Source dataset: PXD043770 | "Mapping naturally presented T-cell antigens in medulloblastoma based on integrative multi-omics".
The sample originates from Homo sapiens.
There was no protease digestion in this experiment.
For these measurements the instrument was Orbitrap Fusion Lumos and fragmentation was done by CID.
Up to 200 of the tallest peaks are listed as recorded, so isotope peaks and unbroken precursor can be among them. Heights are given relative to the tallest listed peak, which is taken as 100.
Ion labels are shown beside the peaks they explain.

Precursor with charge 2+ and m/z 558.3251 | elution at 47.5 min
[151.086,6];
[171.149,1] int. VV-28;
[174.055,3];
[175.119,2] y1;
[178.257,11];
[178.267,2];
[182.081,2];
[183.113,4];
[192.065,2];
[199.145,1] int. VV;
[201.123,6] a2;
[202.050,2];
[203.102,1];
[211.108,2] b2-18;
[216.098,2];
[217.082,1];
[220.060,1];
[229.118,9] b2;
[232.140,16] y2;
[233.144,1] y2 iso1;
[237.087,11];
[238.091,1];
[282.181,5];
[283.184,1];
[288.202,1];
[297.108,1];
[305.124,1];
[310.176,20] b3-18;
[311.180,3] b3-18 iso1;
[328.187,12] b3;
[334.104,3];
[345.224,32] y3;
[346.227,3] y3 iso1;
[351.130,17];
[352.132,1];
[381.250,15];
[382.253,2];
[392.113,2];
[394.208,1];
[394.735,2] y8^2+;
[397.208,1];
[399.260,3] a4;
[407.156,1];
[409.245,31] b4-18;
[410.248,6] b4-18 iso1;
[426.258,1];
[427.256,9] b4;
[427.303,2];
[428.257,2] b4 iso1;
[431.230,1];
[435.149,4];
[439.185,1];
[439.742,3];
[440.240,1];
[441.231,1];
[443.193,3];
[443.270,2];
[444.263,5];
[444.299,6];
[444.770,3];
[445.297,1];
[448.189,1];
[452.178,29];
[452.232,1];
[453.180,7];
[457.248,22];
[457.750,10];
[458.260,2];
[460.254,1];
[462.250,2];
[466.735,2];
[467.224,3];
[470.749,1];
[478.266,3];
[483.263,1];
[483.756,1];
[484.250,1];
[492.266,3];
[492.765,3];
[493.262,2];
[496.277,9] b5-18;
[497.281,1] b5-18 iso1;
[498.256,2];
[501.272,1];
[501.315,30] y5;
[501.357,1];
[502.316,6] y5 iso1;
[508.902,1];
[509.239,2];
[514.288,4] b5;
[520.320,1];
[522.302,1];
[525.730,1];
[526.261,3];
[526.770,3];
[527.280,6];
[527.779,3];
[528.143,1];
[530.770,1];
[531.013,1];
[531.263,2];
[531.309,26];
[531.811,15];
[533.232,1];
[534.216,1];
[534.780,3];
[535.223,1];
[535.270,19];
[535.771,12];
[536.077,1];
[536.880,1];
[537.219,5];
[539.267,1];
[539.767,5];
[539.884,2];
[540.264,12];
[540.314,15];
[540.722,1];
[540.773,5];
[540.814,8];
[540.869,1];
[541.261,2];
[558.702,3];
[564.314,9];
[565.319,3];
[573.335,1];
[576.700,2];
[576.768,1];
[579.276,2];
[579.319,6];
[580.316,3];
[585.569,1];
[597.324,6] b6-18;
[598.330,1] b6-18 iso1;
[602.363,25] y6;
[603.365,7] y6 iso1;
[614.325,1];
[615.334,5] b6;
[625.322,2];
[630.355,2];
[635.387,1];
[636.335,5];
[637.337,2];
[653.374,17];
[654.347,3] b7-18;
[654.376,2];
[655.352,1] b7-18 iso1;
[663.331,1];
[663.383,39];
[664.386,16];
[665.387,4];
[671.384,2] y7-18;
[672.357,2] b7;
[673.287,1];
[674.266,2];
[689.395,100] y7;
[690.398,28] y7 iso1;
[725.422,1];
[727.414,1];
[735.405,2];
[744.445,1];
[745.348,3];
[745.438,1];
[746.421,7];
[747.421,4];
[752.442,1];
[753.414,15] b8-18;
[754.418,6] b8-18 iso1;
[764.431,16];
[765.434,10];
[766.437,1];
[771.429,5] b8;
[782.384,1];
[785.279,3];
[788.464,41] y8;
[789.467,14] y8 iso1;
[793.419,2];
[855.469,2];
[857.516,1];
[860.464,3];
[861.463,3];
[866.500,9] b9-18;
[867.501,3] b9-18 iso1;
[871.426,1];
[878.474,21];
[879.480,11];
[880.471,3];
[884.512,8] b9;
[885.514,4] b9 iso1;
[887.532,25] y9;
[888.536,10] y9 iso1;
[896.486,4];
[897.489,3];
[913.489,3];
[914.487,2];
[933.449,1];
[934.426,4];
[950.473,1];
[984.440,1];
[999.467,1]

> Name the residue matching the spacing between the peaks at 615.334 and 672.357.
Subtraction gives 57.023, which matches the residue mass of glycine (G) (57.021).

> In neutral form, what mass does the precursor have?
1114.636 Da, obtained as 2 × (m/z − 1.00728).

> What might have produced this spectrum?
#1 EVVVSTGVLGR: 0.99